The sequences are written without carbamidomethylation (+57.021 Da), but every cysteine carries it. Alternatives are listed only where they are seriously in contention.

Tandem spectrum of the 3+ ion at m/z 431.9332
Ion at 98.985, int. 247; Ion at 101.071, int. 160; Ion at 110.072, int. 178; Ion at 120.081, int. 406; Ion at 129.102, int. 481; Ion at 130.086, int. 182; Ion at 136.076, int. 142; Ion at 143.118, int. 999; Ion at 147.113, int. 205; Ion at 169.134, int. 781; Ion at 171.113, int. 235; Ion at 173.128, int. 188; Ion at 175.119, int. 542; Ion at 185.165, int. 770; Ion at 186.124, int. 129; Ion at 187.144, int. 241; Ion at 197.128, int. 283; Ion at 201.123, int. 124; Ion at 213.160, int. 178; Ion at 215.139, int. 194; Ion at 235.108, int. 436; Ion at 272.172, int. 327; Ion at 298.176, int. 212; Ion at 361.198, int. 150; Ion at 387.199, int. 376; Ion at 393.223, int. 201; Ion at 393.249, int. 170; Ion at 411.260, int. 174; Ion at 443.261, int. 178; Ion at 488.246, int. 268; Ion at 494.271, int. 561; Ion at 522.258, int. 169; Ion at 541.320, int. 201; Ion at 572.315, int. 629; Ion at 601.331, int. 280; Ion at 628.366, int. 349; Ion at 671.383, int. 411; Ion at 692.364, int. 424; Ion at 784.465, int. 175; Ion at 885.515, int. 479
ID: IVPVTLVGKPDR (99%)
Modifications: none
Formula: C59H104N16O16
Calculated mass: 1292.7816 Da
Mass error: -3.0 ppm
Share of listed intensity explained: 34%
Protein match: B30.2/SPRY domain-containing protein (spryd4, A0A8C4IJ17)
Residues: 156-167
Observed mass: 1292.778 Da
Explained peaks:
ion	m/z
y1	175.119
a2	185.165
b2	213.160
internal-PVT	298.176
y3	387.199
internal-PVTL	411.260
y8 2+	443.261
y10 2+	541.320
y5	572.315
y6	671.383
y7	784.465
y8	885.515

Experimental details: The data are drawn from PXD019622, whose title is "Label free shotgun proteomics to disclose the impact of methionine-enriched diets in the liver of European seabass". Species: Dicentrarchus labrax. Experimental condition: material: liver; time: 85 days of feeding. Proteolysis was carried out with trypsin. Run on Q Exactive.